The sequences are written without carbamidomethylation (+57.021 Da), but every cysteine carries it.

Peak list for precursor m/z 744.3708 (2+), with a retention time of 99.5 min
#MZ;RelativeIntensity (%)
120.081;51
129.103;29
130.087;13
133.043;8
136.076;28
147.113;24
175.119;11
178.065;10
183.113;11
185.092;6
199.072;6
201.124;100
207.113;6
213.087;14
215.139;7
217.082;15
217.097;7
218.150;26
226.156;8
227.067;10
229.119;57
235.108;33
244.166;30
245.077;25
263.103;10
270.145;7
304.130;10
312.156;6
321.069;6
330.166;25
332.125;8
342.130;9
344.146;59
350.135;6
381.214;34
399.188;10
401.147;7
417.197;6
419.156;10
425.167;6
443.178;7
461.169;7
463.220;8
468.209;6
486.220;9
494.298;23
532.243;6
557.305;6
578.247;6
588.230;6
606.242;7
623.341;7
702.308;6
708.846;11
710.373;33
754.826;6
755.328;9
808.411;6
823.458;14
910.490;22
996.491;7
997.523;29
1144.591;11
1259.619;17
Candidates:
- VEDFSSISELYAK, 99%
Mods: none; Calculated mass: 1486.7191 Da; Precursor error: +5.3 ppm; Intensity explained: 73%; Bond coverage: 11 of 12; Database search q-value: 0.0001; Protein's organism: Mus musculus
Labelled peaks:
201.12,a2
344.15,b3
229.12,b2
120.08,Imm-F
381.21,y3
235.11,internal FS
710.37,y6
997.52,y9
129.10,y1-H2O
136.08,Imm-Y
218.15,y2
245.08,internal ED
330.17,internal ISE
147.11,y1
494.30,y4
910.49,y8
1259.62,y11
217.08,internal SE
823.46,y7
130.09,y1-NH3
1144.59,y10
227.07,internal ED-H2O
263.10,internal DF
332.13,internal DFS-H2O
623.34,y5
217.10,internal FS-H2O
312.16,internal ISE-H2O
578.25,b5
207.11,internal FS-CO
417.20,internal SISE
350.14,internal DFS
199.07,internal SE-H2O

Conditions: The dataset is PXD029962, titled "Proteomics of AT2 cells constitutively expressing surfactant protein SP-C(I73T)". Sample origin: Mus musculus. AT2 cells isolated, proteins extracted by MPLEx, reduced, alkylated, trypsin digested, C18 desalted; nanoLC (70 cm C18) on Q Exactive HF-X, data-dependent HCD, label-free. The sample: strain: C57BL/6J; material: isolated lung alveolar type 2 cells; genotype: Sftpc I73T knock-in (I73T/CreERT). Digestion was done with trypsin. Fragmentation technique: HCD.